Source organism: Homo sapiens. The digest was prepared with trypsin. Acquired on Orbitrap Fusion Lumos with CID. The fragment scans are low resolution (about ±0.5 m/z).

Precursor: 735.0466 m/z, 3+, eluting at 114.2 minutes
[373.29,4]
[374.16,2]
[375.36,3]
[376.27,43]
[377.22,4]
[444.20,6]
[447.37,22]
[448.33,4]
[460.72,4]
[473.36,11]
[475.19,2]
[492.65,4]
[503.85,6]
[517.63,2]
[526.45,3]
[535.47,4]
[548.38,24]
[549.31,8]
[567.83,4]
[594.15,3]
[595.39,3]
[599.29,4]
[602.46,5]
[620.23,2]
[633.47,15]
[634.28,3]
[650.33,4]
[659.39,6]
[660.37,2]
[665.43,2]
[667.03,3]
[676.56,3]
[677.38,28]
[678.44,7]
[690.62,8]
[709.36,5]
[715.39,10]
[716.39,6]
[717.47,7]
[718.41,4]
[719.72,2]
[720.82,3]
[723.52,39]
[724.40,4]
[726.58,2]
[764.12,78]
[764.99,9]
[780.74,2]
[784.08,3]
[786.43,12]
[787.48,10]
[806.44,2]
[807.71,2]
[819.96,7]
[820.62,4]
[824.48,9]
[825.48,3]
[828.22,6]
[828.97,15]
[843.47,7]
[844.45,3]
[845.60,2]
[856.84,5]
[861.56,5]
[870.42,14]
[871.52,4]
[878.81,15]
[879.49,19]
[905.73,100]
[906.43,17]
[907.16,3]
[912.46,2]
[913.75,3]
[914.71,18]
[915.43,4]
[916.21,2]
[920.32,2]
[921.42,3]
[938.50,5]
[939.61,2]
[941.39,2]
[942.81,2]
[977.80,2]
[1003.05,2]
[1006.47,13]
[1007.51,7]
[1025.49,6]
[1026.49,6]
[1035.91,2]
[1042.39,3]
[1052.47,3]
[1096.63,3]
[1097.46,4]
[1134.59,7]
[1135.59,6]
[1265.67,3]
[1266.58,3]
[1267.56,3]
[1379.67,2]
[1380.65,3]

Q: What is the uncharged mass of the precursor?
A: Neutral mass: 2202.118 Da; formula: (m/z − 1.00728) × 3.

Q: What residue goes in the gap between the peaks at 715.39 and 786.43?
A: Peak-to-peak difference 71.04; matches alanine (A), residue mass 71.04.

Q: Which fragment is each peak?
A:
y1: 376.27
y2: 447.37
y3: 548.38
y4: 677.38
y5: 824.48
y6: 938.50
y7(2+): 535.47
y8(2+): 599.29
y10(2+): 709.36
b3: 602.46
b4: 715.39
b5: 786.43
b6: 843.47
b7: 1006.47
b8: 1134.59
b8(2+): 567.83
b9: 1265.67
b9(2+): 633.47
b10: 1379.67
b10(2+): 690.62
b11(2+): 764.12
b13(2+): 878.81
b14(2+): 914.71
y4-18: 659.39
y5-18: 806.44
b14-18(2+): 905.73
y1 13C: 377.22
y2 13C: 448.33
y3 13C: 549.31
y4 13C: 678.44
b4 13C: 716.39
b6 13C: 844.45
y6 13C: 939.61
b7 13C: 1007.51
b8 13C: 1135.59
b9 13C: 1266.58

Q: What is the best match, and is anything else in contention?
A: (+229.16)-EGWLAGYQMNFETAK(+229.16)
ID confidence: almost certain
Runners-up: -

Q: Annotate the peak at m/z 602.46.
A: m/z 602.46 represents b3, namely the first 3 residues (EGW), charge 1+.